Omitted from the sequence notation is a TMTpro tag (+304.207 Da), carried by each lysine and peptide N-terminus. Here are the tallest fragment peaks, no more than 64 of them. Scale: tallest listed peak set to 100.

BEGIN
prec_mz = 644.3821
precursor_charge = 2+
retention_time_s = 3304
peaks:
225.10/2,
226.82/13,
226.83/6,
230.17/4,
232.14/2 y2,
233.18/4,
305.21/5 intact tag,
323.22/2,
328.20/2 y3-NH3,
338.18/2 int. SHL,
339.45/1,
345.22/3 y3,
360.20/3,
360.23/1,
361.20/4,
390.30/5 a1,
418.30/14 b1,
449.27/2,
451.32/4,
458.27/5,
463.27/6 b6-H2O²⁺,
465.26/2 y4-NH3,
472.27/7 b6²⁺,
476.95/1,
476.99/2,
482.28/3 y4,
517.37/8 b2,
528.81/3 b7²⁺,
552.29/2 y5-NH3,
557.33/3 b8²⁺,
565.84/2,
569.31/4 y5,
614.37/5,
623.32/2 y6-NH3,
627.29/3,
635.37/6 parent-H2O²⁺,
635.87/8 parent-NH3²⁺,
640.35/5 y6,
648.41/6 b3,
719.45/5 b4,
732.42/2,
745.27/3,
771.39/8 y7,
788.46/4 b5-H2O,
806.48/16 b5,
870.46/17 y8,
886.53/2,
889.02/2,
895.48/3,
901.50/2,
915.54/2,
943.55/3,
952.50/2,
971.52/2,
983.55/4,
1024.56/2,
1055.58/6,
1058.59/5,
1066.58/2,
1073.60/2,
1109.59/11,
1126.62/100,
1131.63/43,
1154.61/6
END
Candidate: LVMASHLGR
Match confidence: toss-up
Could also be: IVMASHLGR - toss-up
Neutral mass: 1286.750 Da

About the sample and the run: The proteins underwent trypsin digestion. Data acquired on Orbitrap Fusion Lumos.